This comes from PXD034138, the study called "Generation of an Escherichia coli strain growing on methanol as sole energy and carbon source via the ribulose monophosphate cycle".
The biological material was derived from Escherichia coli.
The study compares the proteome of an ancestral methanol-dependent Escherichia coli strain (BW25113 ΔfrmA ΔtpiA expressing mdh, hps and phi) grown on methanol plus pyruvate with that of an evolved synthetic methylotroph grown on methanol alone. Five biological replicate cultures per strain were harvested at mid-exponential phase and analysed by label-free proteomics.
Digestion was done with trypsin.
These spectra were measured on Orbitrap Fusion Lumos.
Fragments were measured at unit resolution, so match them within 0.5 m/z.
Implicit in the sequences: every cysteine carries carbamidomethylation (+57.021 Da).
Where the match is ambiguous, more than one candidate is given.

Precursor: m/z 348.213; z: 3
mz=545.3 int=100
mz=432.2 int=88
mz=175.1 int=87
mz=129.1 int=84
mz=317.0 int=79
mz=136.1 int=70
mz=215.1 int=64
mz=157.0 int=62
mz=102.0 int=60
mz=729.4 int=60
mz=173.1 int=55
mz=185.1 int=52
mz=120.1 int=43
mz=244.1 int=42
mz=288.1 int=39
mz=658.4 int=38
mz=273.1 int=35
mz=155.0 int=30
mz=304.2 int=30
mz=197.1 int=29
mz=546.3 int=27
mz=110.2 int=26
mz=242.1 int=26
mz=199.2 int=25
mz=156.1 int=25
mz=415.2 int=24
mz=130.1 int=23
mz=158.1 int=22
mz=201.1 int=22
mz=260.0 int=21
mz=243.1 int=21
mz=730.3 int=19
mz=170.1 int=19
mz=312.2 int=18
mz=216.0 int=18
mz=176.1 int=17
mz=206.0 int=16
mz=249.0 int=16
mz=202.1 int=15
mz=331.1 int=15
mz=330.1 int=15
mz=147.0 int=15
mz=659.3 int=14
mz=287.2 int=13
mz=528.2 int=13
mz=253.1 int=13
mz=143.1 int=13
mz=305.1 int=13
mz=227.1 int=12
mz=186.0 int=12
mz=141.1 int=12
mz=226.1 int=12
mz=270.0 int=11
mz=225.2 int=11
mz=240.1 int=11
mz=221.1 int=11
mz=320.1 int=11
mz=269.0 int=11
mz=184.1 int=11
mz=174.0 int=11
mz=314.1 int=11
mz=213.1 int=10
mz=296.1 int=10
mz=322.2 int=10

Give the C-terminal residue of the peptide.
R (arginine).

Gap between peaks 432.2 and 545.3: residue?
The match is leucine or isoleucine (L/I): gap 113.1, residue mass 113.1.

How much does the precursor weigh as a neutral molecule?
The value is 1041.617 Da, the product of (m/z − 1.00728) and 3.

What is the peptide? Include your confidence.
AELALLKER, 99%

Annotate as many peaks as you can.
157.0 is y1-H2O; 173.1 is a2; 175.1 is y1; 201.1 is b2; 244.1 is y6 3+; 273.1 is y4 2+; 296.1 is b3-H2O; 304.2 is y2; 314.1 is b3; 415.2 is y3-NH3; 432.2 is y3; 545.3 is y4; 546.3 is y4 isotope; 658.4 is y5; 659.3 is y5 isotope; 729.4 is y6; 730.3 is y6 isotope

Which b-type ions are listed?
b2 and b3.

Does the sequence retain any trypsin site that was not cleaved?
The number of missed sites is 1: after K7.

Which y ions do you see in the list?
y1, y2, y3, y4, y5 and y6.